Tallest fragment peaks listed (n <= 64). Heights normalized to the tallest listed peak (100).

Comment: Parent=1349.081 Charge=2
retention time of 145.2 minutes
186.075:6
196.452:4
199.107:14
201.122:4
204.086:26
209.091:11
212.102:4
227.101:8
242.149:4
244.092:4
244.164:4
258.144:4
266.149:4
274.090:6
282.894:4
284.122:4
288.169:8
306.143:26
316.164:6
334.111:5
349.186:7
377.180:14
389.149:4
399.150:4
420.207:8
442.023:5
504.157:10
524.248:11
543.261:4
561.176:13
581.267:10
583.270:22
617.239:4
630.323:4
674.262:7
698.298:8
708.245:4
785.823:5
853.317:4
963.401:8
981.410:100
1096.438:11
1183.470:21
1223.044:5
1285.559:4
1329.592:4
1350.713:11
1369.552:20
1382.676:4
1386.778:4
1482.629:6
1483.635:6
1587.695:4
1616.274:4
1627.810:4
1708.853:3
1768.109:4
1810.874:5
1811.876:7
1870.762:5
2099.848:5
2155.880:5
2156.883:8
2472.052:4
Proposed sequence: EPPAFGPMC(+57.02)DLLWSDPGEDYGSEK 90%
Chemical formula: C119H169N27O41S2 | Calculated mass: 2696.1411 Da | Intensity explained: 64% | Order taken from the database: E1-P2, P3-F5, G6-M8, C9-L11, P16-E18, G21-K24
Assigned peaks:
y_4	420.21
y_5	583.27
y_6	698.30
y_9	981.41
y_10	1096.44
y_11	1183.47
y_12	1369.55
y_13	1482.63
y_16	1870.76
y_19	2155.88
b_2	227.10
y_2-H2O	258.14
y_9-H2O	963.40
b_2-H2O	209.09
b_3-H2O	306.14
b_4-H2O	377.18
b_5-H2O	524.25
b_6-H2O	581.27
a_2	199.11
internal PPA	266.15
internal PGE	284.12
internal PAF	316.16
internal C(+57.02)DL	389.15
internal DPGE	399.15
internal PMC(+57.02)D	504.16
internal PMC(+57.02)DL	617.24
y_13 iso1	1483.64
y_19 iso1	2156.88

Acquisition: Species: Sparus aurata. Experimental condition: material: skin mucus; treatment: hypoxia. The proteins underwent trypsin digestion. Instrument | Q Exactive.